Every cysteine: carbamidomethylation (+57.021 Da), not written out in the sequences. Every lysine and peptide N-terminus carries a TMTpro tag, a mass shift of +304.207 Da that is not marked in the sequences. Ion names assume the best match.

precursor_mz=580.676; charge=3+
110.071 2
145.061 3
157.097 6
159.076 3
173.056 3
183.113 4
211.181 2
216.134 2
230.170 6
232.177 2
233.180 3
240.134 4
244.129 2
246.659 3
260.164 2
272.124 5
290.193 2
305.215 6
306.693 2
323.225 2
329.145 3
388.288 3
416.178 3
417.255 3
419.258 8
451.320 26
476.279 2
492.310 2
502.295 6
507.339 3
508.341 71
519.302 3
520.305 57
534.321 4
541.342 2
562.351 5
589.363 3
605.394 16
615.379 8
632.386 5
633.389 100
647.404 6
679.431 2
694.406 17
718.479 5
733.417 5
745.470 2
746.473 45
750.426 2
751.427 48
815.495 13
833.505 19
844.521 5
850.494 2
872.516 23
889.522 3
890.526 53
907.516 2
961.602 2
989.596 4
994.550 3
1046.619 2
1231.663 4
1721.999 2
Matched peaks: 451.320 -> y1, 508.341 -> y2, 290.193 -> y3++, 694.406 -> y4, 751.427 -> y5, 850.494 -> y6, 907.516 -> y7, 994.550 -> y8, 419.258 -> b1, 520.305 -> b2, 633.389 -> b3, 746.473 -> b4, 833.505 -> b5, 890.526 -> b6, 989.596 -> b7, 1046.619 -> b8, 562.351 -> y3-NH3, 733.417 -> y5-H2O, 502.295 -> b2-H2O, 615.379 -> b3-H2O, 815.495 -> b5-H2O, 872.516 -> b6-H2O, 492.310 -> a2, 605.394 -> a3, 718.479 -> a4, 961.602 -> a7, 145.061 -> int. SG, 157.097 -> int. GV, 173.056 -> int. GD, 244.129 -> int. SGV, 272.124 -> int. VGD, 329.145 -> int. GVGD, 305.215 -> whole tag
Call: NTLLSGVGDAGK, 0.99
Cleavages seen: 11 of 11
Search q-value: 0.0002
Source protein: MAP7 domain-containing protein 2 (Map7d2, D4A4L4)
Residues: 258-269
Taxon: Rattus norvegicus
Observed mass: 1739.006 Da
Residues whose order the peaks leave open: none

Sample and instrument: Source species: Rattus norvegicus. Recorded for this sample: material: hippocampus; time: aged (70 weeks old at start); tmt mix: ethanol gavage and water gavage rats; fraction: 8. Digestion of the proteins employed trypsin. The spectra were recorded on Q Exactive HF.